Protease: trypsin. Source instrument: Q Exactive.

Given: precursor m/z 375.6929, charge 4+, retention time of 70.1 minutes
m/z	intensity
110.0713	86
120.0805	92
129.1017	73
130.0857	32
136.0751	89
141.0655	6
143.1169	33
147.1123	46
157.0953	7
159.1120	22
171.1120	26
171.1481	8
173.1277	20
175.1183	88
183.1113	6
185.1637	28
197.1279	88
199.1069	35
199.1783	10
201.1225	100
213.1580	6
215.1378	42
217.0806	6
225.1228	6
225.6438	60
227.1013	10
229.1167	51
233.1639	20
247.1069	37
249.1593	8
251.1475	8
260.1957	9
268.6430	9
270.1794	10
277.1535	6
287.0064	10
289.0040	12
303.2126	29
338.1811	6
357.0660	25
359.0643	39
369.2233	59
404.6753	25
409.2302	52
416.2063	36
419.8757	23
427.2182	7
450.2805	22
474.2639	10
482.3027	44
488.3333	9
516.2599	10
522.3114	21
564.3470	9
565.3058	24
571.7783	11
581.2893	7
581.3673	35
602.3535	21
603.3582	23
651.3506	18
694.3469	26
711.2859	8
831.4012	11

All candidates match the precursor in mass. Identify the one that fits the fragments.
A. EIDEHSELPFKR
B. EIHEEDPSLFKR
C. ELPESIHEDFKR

Choice C (ELPESIHEDFKR). Matches (b and y ions) = 6 for A, 5 for B and 10 for C.

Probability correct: 0.99
Annotated peaks: y1+ 175.1183 | y2+ 303.2126 | y3+ 450.2805 | y3++ 225.6438 | y4+ 565.3058 | y5+ 694.3469 | y6+ 831.4012 | y6++ 416.2063 | y8++ 516.2599 | y10+++ 419.8757 | y9-H2O++ 571.7783 | b2-H2O+ 225.1228 | a2+ 215.1378 | internal-SIH 338.1811 | internal-LPES 427.2182 | imm. H 110.0713 | imm. F 120.0805